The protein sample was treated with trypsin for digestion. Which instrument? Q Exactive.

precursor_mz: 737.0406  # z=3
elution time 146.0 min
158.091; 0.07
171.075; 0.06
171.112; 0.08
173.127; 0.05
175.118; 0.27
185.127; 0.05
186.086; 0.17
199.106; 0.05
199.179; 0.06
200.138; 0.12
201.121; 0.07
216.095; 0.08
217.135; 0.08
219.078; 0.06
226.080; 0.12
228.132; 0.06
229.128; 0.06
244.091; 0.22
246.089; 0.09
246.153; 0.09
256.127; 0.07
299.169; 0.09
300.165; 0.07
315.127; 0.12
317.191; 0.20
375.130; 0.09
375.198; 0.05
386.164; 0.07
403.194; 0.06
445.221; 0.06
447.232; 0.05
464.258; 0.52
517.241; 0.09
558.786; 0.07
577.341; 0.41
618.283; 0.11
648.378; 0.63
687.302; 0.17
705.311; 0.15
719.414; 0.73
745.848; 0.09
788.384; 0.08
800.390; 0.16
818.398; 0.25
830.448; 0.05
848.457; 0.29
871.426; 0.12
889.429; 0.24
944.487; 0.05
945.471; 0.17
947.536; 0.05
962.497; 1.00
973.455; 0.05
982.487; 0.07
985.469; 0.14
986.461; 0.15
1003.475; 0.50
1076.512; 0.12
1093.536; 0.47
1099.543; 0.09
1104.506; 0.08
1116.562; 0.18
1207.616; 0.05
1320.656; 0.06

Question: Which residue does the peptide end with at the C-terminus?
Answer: Arginine, R.

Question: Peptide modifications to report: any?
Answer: Modifications to report: none.

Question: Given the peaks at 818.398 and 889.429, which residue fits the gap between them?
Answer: For a gap of 71.031, the match is alanine (A), with residue mass 71.037.

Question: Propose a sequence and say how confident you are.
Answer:
  TPGFSGASLANLMNEAAIFAAR (confident, 99%)

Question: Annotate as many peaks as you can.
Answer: y9+ 962.497; y7+ 719.414; y6+ 648.378; y4+ 464.258; b11+ 1003.475; y10+ 1093.536; y5+ 577.341; y8+ 848.457; y1+ 175.118; b9+ 818.398; b10+ 889.429; internal NE 244.091; y3+ 317.191; b12+ 1116.562; b8-H2O+ 687.302; y9-NH3+ 945.471; internal AN 186.086; b9-H2O+ 800.390; b8+ 705.311; b11-H2O+ 985.469; internal NEA 315.127; internal NE-H2O 226.080; b10-H2O+ 871.426; y10-NH3+ 1076.512; b7+ 618.283; y2+ 246.153; internal MN 246.089; internal MNE 375.130; internal LAN 299.169; internal SGA 216.095; a2+ 171.112; internal NEAA 386.164; internal SL 201.121; b3+ 256.127; y3-NH3+ 300.165; y1-NH3+ 158.091; y12+ 1320.656; y2-NH3+ 229.128; b4+ 403.194; a3+ 228.132; a4+ 375.198; internal LA 185.127; y9-H2O+ 944.487; internal SL-CO 173.127; b2+ 199.106; y4-NH3+ 447.232; y8-H2O+ 830.448

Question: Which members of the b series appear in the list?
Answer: b2, b3, b4, b7, b8, b9, b10, b11 and b12.

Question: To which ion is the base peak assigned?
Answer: m/z 962.497 corresponds to y9+, i.e. the last 9 residues (NEAAIFAAR), charge 1+.